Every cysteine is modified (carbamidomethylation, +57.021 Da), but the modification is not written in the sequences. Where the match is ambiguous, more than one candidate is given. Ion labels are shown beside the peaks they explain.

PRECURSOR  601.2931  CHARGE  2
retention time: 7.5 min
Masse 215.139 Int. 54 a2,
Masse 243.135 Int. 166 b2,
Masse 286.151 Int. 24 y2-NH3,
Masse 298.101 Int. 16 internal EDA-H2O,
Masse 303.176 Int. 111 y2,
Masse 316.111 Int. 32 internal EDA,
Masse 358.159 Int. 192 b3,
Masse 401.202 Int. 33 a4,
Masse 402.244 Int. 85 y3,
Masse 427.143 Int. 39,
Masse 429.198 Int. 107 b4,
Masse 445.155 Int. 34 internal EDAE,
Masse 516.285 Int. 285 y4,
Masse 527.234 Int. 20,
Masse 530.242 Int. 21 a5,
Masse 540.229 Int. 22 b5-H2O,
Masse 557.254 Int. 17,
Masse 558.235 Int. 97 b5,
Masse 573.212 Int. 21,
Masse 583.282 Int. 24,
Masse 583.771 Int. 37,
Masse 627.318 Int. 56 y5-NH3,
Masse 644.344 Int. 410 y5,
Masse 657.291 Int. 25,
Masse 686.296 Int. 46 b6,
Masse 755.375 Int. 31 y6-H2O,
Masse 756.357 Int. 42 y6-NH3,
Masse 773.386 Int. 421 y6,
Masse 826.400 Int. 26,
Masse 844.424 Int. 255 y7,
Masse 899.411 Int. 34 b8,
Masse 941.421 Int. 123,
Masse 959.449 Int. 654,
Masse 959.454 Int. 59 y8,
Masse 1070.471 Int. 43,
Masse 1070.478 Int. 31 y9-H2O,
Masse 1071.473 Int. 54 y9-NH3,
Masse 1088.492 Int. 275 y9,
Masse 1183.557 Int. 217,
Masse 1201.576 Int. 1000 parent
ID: IEDAEQNVQR (0.99)
Mods: none; Bond coverage: 8 of 9; Source protein: RNA polymerase sigma factor SigA (sigA, B2UM02); Residues: 269-278; Organism: Akkermansia muciniphila; Neutral mass: 1200.572 Da; Order not shown by the fragments: Q9-R10

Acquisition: organism=Akkermansia muciniphila ATCC BAA-835. The proteins were cleaved with trypsin. The instrument used was timsTOF Pro.